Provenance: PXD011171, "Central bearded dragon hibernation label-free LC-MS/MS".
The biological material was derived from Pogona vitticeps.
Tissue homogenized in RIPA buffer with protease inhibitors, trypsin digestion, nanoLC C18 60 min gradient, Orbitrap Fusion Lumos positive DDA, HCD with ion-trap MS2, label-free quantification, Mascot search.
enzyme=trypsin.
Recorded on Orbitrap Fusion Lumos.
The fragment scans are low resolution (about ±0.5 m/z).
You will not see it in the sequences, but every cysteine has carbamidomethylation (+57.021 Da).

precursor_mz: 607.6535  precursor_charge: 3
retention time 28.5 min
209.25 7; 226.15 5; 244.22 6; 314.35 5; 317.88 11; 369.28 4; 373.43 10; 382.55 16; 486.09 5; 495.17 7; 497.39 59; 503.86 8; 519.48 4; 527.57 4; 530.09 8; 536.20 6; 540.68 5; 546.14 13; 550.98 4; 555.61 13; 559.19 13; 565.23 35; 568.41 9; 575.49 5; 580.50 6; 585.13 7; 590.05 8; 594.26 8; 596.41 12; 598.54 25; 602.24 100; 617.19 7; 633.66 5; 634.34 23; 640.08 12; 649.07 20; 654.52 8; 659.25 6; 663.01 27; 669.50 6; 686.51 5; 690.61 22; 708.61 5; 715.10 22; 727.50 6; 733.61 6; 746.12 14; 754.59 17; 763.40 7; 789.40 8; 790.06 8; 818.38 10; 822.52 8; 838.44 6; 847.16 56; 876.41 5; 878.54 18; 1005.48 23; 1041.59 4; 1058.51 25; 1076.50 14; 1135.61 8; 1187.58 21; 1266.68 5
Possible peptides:
#1 KGKQIMEQDEHPRPK (very high, 99%)
Modifications: none
Mass error: +1.3 ppm
Cleavages seen: 12 of 14
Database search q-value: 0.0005
Residues the ladder does not order: P12-R13, P14-K15
Ion assignments:
ion	m/z
y2	244.22
y4	497.39
y5	634.34
y5^2	317.88
y6	763.40
y6^2	382.55
y7	878.54
y8^2	503.86
y9	1135.61
y9^2	568.41
y10	1266.68
y11^2	690.61
y12^2	754.59
y13^2	818.38
y13^3	546.14
y14^2	847.16
y14^3	565.23
b3	314.35
b5	555.61
b6	686.51
b9	1058.51
b9^2	530.09
b10	1187.58
b10^2	594.26
b11^2	663.01
b13^2	789.40
y2-H2O	226.15
b6-NH3	669.50
b9-NH3	1041.59